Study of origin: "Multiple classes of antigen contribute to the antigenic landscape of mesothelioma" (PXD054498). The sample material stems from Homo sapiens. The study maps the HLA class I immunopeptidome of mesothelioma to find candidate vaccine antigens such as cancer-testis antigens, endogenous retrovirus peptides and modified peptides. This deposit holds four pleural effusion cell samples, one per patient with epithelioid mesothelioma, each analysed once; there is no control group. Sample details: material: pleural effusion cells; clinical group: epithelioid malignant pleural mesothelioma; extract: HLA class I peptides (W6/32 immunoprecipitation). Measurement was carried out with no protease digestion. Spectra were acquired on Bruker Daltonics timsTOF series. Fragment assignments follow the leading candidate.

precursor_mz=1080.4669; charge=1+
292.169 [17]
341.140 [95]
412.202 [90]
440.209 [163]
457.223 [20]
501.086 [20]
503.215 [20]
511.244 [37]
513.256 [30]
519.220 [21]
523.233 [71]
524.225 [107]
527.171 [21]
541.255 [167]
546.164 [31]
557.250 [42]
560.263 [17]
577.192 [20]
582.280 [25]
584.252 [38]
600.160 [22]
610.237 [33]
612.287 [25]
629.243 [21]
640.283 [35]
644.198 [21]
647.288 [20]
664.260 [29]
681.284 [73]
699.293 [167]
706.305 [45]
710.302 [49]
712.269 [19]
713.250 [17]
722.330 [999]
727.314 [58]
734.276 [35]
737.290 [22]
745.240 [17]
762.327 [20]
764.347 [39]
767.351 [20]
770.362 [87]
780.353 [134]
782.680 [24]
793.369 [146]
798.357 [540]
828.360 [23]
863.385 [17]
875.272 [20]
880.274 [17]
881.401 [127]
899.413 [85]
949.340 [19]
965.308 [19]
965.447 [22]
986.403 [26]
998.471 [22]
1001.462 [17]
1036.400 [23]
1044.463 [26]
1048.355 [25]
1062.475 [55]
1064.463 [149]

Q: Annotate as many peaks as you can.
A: 722.330 y6; 793.369 y7; 699.293 b7; 798.357 b8; 899.413 b9; 681.284 b7-H2O; 780.353 b8-H2O; 881.401 b9-H2O; 770.362 a8; 1062.475 precursor-H2O; 341.140 int PQD; 440.209 int PQDV; 541.255 int PQDVT

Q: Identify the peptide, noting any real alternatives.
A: ASEAPQDVTY (99%)

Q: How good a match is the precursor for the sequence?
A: The error is -16.2 ppm, given a calculated m/z of 1080.4844.

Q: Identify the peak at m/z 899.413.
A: m/z 899.413 is labelled b9, which refers to the first 9 residues (ASEAPQDVT), charge 1+.

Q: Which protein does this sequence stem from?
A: Leukocyte immunoglobulin-like receptor subfamily B member 1 (LILRB1, Q8NHL6), residues 605 to 614 (shared; other genes: 3).

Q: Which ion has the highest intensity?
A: The signal at m/z 722.330 corresponds to y6, namely the last 6 residues (PQDVTY), charge 1+.